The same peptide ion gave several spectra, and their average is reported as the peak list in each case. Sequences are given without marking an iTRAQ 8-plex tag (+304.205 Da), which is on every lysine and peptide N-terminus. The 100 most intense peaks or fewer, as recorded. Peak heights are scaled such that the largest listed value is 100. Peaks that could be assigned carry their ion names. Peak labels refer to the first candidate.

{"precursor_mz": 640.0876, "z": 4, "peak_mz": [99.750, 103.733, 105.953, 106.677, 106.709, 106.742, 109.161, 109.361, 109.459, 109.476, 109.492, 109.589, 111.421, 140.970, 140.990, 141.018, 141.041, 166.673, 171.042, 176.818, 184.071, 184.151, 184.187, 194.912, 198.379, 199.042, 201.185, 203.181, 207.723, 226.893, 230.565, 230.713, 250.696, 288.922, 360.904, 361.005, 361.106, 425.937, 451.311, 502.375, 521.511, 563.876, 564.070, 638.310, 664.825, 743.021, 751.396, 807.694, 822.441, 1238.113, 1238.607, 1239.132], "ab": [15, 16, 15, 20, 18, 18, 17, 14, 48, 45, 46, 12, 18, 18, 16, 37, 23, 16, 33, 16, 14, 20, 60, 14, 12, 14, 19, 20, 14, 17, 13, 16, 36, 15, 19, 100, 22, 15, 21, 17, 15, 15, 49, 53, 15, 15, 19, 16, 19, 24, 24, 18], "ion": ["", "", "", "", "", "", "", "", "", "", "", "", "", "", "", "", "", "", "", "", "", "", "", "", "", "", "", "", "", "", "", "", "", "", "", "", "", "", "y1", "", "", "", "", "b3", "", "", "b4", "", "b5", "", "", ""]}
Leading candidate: MSDLAQSLGMPPGLSEGMK (prob. 0.60)

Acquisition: In terms of species, the sample is from Arabidopsis thaliana. Precursors were fragmented using HCD.